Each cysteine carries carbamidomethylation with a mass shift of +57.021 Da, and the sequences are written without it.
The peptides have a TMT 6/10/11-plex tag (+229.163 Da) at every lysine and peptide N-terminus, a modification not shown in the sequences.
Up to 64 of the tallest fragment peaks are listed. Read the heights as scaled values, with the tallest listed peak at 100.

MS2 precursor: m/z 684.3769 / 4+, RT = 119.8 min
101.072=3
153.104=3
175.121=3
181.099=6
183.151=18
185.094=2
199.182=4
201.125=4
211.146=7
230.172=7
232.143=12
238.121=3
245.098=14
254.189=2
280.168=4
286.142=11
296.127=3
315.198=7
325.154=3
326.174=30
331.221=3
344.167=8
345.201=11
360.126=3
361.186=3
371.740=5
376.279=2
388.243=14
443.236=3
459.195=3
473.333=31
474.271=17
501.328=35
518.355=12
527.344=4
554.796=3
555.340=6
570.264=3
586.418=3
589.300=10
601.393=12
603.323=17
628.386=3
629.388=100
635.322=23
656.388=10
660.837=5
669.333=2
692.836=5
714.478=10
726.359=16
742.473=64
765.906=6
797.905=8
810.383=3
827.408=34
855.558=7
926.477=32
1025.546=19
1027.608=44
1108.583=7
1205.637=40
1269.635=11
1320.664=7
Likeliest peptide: TGLQLIGDIPLDPM[Oxidation]VVTHDLEGR
How sure: fair, 80%
Runners-up: TGLQLIGDIPLDP[Oxidation]MVVTHDLEGR - speculative, 20%
Same sequence; the site is what is uncertain.
Ions assigned (top candidate):
mz,ion
175.12,y1
232.14,y2
361.19,y3
181.10,y3^2+
474.27,y4
589.30,y5
726.36,y6
827.41,y7
926.48,y8
1025.55,y9
1269.64,y11
635.32,y11^2+
692.84,y12^2+
797.91,y14^2+
331.22,b1
388.24,b2
501.33,b3
629.39,b4
742.47,b5
855.56,b6
1027.61,b8
810.38,y7-NH3
1205.64,y11-CH4SO
603.32,y11-CH4SO^2+
1320.66,y12-CH4SO
660.84,y12-CH4SO^2+
765.91,y14-CH4SO^2+
1108.58,y20-H2O^2+
473.33,a3
601.39,a4
714.48,a5
183.15,int(IP-CO)
201.13,int(VT)
211.15,int(IP)
245.10,int(PM[Oxidation])
286.14,int(IGD)
326.17,int(DIP)
344.17,int(PM[Oxidation]V)
360.13,int(DPM[Oxidation])
443.24,int(PM[Oxidation]VV)
459.20,int(DPM[Oxidation]V)
570.26,int(PLDPM[Oxidation])
669.33,int(PLDPM[Oxidation]V)
101.07,Q immonium
230.17,whole tag

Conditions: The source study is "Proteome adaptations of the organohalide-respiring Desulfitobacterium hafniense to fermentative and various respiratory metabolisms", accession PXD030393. The biological source of the sample is Desulfitobacterium hafniense DCB-2. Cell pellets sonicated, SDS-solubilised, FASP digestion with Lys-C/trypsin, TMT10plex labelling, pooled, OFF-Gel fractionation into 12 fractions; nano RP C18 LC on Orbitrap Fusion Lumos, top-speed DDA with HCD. Cleavage enzyme: trypsin. Measured on Orbitrap Fusion Lumos (HCD).